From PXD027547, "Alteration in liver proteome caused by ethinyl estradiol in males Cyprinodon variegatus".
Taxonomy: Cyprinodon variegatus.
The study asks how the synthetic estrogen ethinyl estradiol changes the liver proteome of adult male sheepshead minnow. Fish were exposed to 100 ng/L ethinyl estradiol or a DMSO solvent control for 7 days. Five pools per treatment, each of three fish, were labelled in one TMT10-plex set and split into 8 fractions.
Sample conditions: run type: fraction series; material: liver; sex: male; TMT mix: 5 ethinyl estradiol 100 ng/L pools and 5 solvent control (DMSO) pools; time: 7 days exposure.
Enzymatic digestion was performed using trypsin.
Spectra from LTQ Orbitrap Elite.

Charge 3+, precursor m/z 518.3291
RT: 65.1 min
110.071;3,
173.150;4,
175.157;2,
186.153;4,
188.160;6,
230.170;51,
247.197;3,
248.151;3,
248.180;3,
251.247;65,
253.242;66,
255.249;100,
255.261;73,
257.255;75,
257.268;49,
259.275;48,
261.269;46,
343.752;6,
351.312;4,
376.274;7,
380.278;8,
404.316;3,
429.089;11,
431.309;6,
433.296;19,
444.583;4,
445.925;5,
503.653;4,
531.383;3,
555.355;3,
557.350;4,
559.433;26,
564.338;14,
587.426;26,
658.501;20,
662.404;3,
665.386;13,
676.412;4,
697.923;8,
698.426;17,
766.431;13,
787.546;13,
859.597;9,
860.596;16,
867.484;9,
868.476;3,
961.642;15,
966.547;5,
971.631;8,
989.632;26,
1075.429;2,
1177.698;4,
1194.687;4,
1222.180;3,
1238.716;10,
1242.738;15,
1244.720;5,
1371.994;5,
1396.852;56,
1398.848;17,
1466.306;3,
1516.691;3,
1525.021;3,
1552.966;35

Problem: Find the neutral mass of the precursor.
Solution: In daltons, 1551.965, from (m/z − 1.00728) × 3.

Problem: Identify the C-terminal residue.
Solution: Residue: lysine (K).

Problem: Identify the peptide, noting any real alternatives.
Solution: {"[TMT6plex]-K[TMT6plex]VTTTMGK[TMT6plex]": "near certain"}

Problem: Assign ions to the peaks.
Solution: y1 376.27, y2 433.30, y3 564.34, y4 665.39, y5 766.43, y6 867.48, y7 966.55, b1 587.43, b2(2+) 343.75, b3 787.55, b5 989.63, b7 1177.70, b5-18 971.63, a1 559.43, a2 658.50, a5 961.64, precursor 1552.97, tag ion 230.17